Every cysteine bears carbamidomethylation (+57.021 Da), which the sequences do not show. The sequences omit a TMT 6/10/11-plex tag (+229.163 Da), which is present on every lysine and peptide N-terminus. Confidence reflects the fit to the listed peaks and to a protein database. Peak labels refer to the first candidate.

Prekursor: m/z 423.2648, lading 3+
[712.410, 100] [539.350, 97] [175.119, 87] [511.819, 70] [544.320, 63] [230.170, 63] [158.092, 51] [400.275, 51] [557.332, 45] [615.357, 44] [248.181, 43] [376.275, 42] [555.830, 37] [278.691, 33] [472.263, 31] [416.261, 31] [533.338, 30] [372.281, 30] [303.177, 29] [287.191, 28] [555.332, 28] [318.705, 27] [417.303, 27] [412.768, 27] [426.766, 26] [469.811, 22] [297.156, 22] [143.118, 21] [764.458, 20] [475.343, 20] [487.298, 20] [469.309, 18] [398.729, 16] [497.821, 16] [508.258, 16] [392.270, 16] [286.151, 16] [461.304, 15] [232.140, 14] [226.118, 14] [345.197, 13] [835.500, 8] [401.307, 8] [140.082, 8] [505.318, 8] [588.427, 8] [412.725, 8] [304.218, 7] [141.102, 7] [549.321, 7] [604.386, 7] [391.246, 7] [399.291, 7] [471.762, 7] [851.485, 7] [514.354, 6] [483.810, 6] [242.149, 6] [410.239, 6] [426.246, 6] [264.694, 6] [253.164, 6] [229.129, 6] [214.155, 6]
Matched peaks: {"175.119": "y1", "303.177": "y3", "416.261": "y4", "487.298": "y5", "544.320": "y6", "615.357": "y7", "712.410": "y8", "287.191": "b1", "400.275": "b2", "278.691": "b3(2+)", "391.246": "b6(2+)", "426.766": "b7(2+)", "511.819": "b9(2+)", "158.092": "y1-NH3", "229.129": "y2-NH3", "286.151": "y3-NH3", "851.485": "y9-NH3", "426.246": "y9-NH3(2+)", "539.350": "b3-NH3", "318.705": "b4-NH3(2+)", "764.458": "b6-NH3", "835.500": "b7-NH3", "372.281": "a2", "226.118": "int(PAG)", "242.149": "int(GAL)", "297.156": "int(PAGA)", "410.239": "int(PAGAL)", "230.170": "intact tag"}
Hits:
1. GIRPAGALGAR (0.99)
Calculated mass: 1266.7723 Da; Matched intensity: 61%; Bond coverage: 10 of 10; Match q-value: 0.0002; Observed mass: 1266.773 Da; Residues whose order the peaks leave open: none

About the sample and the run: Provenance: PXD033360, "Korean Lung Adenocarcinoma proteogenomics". Sample source (organism): Homo sapiens. Recorded for this sample: material: lung tissue; clinical group: never-smoker lung adenocarcinoma without EGFR or ALK alteration; extract: tryptic peptides, high-pH reversed-phase fraction, global proteome; fraction: 3. Proteins were subjected to digestion with trypsin. Spectra were recorded on Q Exactive using HCD fragmentation.